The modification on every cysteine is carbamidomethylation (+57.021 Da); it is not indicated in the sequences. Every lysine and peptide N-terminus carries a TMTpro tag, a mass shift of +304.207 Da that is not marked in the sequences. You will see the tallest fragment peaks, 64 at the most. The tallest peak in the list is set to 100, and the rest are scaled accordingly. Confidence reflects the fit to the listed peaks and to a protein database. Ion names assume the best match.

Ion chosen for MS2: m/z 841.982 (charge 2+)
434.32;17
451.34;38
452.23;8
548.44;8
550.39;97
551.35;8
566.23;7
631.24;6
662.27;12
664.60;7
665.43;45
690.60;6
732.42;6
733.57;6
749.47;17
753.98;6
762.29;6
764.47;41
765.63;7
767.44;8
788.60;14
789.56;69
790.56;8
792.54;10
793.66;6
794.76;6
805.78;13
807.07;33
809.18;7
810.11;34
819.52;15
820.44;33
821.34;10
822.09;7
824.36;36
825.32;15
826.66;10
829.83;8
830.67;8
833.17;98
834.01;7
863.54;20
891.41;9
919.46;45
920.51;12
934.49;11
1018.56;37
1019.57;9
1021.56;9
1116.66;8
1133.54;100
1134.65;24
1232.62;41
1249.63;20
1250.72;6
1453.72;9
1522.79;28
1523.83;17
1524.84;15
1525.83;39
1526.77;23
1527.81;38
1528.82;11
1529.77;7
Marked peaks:
mz,ion
1133.54,b8
833.17,precursor-H2O 2+
550.39,y2
919.46,b6
665.43,y3
1232.62,b9
764.47,y4
451.34,y1
1018.56,b7
820.44,b5
1134.65,b8 isotope
1249.63,y9
863.54,y5
749.47,b4
434.32,b1 or y1-NH3
662.27,b3
920.51,b6 isotope
934.49,y6
821.34,b5 isotope
1021.56,y7
1019.57,b7 isotope
551.35,y2 isotope
452.23,y1 isotope
548.44,b2
765.63,y4 isotope
732.42,b4-NH3
1250.72,y9 isotope
Candidates:
* ENNSAVVDVK [secure, 99%]
PTMs: only the fixed ones; Calculated monoisotopic mass: 1681.9496 Da; Share of listed intensity explained: 58%; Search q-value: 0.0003; Order not fixed by the main ion series: none

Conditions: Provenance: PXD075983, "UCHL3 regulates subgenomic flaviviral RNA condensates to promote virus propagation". Sample origin: Homo sapiens. Biotin-labelled proteins captured on streptavidin magnetic beads, eluted by boiling, digested, TMT labelled, peptides fractionated; LC-MS/MS on Q Exactive Orbitrap. Sample details: strain: HEK293; material: streptavidin pulldown of cell lysate; extract: biotinylated proteins (BASU proximity labelling, streptavidin enrichment); mixed conditions: ZIKV sfRNA-BoxB or control RNA motif, Zika virus or mock infection. The protease used was trypsin. MS2 spectra: CID, acquired on Q Exactive HF. Fragment masses are of low resolution, good to about 0.5 m/z.